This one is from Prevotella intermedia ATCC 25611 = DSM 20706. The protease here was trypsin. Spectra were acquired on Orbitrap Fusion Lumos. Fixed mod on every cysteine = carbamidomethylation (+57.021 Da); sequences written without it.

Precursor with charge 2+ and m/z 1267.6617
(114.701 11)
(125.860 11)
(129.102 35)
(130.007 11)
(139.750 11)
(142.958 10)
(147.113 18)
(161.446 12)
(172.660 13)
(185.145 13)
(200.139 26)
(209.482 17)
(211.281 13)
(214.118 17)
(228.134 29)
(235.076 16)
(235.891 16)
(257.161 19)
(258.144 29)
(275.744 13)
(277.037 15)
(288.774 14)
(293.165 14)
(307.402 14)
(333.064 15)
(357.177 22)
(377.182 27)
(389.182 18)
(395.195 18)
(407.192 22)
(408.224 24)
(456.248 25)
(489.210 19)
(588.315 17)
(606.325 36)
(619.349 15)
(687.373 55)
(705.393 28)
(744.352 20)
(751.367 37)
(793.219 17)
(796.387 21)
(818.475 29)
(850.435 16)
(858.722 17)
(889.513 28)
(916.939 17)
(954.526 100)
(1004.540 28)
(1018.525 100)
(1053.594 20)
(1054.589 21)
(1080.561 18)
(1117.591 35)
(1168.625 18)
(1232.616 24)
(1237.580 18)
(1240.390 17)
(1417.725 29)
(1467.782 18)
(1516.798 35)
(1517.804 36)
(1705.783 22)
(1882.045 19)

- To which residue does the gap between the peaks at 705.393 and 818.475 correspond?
  The residue mass of leucine or isoleucine (L/I) is 113.084, which matches the gap of 113.082.

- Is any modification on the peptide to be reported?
  Yes, oxidation on M20.

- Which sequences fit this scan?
  AKGYSVVLADGQLDVPAVSM(ox)LEQK (99%)

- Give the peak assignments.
  * 129.102 = y1-H2O
* 147.113 = y1
* 200.139 = b2
* 257.161 = b3
* 258.144 = y2-NH3
* 357.177 = internal QLD
* 407.192 = internal GYSV
* 456.248 = internal QLDV
* 588.315 = b6-H2O
* 606.325 = b6
* 705.393 = b7
* 751.367 = y6
* 818.475 = b8
* 850.435 = y7
* 889.513 = b9
* 954.526 = y9-CH4SO
* 1004.540 = b10
* 1018.525 = y9
* 1053.594 = y10-CH4SO
* 1054.589 = y10-CH4SO iso1
* 1117.591 = y10
* 1168.625 = y11-CH4SO
* 1232.616 = y11
* 1417.725 = b14
* 1516.798 = b15
* 1517.804 = b15 iso1

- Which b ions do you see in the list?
  b2, b3, b6, b7, b8, b9, b10, b14 and b15.